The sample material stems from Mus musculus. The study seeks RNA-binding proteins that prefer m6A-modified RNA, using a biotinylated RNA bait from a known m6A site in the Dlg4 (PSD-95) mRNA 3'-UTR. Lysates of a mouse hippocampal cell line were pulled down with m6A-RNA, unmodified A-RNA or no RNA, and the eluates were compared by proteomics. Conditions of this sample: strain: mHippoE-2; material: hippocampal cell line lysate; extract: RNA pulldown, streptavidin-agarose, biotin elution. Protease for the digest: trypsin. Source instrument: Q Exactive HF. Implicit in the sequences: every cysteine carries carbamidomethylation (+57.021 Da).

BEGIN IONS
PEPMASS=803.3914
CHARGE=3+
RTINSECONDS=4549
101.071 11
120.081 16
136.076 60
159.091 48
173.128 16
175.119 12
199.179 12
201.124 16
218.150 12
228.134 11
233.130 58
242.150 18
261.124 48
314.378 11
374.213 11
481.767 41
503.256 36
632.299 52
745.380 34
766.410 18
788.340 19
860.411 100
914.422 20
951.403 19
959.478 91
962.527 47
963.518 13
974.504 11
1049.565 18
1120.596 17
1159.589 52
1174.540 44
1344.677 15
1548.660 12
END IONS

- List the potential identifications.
  LQSTENDYINASLVDIEEAQR
How sure: 0.99
Lower-ranked matches: none close

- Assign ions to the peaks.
  y7 860.411, y8 959.478, immonium Y 136.076, y5 632.299, y10 1159.589, y4 503.256, y6 745.380, b7 788.340, b8 951.403, b2 242.150, int. SL 201.124, int. SL-CO 173.128, y12 1344.677, y1 175.119, y3 374.213, immonium Q 101.071, int. IN 228.134

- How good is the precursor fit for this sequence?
  With a calculated m/z of 803.3907, the error comes to +0.9 ppm.

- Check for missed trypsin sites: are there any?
  There are none.

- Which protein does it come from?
  Tyrosine-protein phosphatase non-receptor type 2 (Ptpn2, Q06180), residues 61 to 81.